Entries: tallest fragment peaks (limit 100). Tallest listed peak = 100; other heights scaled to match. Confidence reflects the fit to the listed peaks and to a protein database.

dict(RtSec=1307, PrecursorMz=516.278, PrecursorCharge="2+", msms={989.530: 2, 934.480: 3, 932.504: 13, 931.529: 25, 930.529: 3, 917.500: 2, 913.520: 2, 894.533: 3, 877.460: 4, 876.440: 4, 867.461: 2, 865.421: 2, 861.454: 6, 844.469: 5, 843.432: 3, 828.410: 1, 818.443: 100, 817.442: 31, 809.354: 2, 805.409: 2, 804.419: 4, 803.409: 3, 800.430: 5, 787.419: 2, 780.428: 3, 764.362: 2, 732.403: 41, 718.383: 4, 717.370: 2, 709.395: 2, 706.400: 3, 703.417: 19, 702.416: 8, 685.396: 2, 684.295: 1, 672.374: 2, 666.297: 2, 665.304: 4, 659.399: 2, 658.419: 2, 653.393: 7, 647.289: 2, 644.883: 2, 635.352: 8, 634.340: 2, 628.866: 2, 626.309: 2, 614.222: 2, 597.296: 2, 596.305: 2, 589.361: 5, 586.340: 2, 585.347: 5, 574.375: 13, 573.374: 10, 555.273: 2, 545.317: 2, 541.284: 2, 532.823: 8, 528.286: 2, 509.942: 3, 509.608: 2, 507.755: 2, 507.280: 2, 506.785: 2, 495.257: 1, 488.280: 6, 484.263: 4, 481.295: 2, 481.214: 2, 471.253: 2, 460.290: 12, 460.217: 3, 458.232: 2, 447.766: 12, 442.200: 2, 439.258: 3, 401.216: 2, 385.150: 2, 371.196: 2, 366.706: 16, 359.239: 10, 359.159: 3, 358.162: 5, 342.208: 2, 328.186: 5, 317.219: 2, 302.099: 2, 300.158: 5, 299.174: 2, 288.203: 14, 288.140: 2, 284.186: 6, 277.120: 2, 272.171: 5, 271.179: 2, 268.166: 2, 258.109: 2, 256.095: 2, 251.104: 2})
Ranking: {"VAEPFEALR": "99%"}
Calculated monoisotopic mass: 1030.5447 Da
Backbone bonds with an ion: 6 of 8
Taxon: Myxococcus xanthus
Precursor neutral mass: 1030.541 Da
Fragment annotation: {"y(2)-NH3+": 271.18, "y(2)+": 288.20, "b(3)+": 300.16, "y(3)-NH3+": 342.21, "y(3)+": 359.24, "y(6)++": 366.71, "y(8)-NH3++": 458.23, "y(4)-NH3+": 471.25, "y(4)+": 488.28, "precursor-H2O++": 507.28, "y(5)+": 635.35, "y(6)+": 732.40, "y(7)-H2O+": 843.43, "y(7)+": 861.45}
Apparently also in the isolation window: VLDELTLAR, charge 2, m/z 515.30; its peaks: b(3)+ 328.19, y(4)+ 460.29, y(5)+ 573.37, y(6)+ 702.42, y(7)+ 817.44, y(8)+ 930.53

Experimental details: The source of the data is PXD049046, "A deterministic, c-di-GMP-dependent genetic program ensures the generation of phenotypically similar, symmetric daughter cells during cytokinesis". The sample material stems from Myxococcus xanthus. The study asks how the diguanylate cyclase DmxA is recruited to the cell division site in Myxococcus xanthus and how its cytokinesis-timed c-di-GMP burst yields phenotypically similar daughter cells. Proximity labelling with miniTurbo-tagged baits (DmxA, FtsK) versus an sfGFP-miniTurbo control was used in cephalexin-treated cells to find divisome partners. Sample details: material: cells; treatment: biotin 100 µM and cephalexin 35 µg/ml; time: 4 h; medium: 1% CTT liquid medium; extract: streptavidin enrichment of biotinylated proteins, on-bead tryptic digest. Proteolysis was carried out with trypsin. Which instrument and fragmentation? Orbitrap Exploris 480 and HCD.